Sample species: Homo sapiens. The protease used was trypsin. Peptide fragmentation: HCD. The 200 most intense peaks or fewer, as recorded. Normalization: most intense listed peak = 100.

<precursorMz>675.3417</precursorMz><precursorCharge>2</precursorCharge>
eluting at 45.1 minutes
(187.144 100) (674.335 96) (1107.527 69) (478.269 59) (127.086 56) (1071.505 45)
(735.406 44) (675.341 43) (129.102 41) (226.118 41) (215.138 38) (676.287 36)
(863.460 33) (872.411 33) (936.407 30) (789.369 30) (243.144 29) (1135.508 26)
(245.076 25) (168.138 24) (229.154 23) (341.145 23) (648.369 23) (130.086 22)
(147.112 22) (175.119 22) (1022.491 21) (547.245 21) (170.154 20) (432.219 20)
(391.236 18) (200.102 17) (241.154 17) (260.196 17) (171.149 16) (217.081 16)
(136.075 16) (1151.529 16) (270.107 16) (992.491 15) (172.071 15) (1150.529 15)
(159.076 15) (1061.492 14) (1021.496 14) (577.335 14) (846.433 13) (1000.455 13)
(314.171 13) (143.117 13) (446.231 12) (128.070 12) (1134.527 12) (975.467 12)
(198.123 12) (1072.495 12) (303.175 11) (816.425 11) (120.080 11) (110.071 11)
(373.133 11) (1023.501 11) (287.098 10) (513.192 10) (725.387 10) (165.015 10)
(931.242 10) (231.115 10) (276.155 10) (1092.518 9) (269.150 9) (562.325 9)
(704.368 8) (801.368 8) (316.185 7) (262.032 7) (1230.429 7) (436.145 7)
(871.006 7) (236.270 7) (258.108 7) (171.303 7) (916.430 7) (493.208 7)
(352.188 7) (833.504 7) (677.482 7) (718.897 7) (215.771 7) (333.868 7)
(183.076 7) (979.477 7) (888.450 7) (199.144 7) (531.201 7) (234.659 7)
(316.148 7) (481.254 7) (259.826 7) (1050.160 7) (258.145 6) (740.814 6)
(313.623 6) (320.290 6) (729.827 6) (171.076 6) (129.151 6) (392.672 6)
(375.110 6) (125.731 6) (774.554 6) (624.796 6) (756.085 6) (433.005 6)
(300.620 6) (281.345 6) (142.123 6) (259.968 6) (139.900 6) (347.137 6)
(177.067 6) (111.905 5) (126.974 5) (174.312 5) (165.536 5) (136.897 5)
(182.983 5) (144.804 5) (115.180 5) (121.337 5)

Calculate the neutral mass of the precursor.
First m/z − 1.00728, then × 2: 1348.669 Da.

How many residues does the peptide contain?
Residue count: 12.

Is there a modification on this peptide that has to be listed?
Yes; carbamylation on the N-terminus.

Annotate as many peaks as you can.
129.102 [y1-18], 130.086 [y1-17], 147.112 [y1], 226.118 [b2-17], 243.144 [b2], 258.145 [int. SAV], 260.196 [y2], 341.145 [b3-17], 373.133 [int. DEQ], 391.236 [y3], 478.269 [y4], 577.335 [y5], 648.369 [y6], 675.341 [prec^2+], 735.406 [y7], 846.433 [y8-17], 863.460 [y8], 872.411 [b8], 975.467 [y9-17], 992.491 [y9], 1107.527 [y10]

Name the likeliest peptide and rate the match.
[Carbamyl]-AKDEQSAVSMLK, probability 0.99

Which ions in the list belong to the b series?
b2 and b8.

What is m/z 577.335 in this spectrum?
m/z 577.335 is assigned as y5, that is, the last 5 residues (VSMLK), charge 1+.